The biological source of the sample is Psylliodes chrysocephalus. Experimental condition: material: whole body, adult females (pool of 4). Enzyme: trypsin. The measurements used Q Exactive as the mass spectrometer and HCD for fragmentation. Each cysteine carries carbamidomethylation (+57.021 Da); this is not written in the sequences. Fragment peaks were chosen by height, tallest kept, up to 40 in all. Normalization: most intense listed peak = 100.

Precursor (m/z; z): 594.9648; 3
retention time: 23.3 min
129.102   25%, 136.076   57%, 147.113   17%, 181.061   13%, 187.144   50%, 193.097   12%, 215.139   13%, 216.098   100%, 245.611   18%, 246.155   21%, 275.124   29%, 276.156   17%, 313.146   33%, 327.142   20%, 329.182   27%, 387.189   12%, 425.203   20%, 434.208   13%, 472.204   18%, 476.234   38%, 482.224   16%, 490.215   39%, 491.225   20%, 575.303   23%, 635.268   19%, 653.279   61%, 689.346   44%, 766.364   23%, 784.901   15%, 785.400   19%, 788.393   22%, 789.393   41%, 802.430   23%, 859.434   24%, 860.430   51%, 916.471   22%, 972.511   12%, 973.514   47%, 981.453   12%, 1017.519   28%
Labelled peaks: {"147.113": "y1 +K", "276.156": "y2 +E", "476.234": "y4 +AE", "575.303": "y5 +V", "689.346": "y6 +N", "802.430": "y7 +L", "916.471": "y8 +N", "1017.519": "y9 +T", "275.124": "b2 +HH", "490.215": "b4 +NT", "245.611": "b4^2+", "653.279": "b5 +Y", "327.142": "b5^2+", "766.364": "b6 +I", "434.208": "b7^2+ +T", "981.453": "b8 +N", "491.225": "b8^2+", "129.102": "y1-H2O", "387.189": "y3-H2O", "785.400": "y7-NH3", "472.204": "b4-H2O", "635.268": "b5-H2O", "425.203": "b7-H2O^2+", "482.224": "b8-H2O^2+", "187.144": "int(IT-CO)", "215.139": "int(IT)", "216.098": "int(NT)", "329.182": "int(ITN)", "136.076": "immonium Y"}
Top hit: HHNTYITNLNVAEEK
P(correct): 99%
Modified residues: none; Elemental formula: C77H119N23O26; Monoisotopic mass: 1781.8697 Da; Precursor error: +1.6 ppm; Share of listed intensity explained: 74%; Bonds covered: 11 of 14; Protein: Superoxide dismutase (PSYICH_LOCUS7452, A0A9P0CQ10); Protein positions: 49-63; Observed mass: 1781.873 Da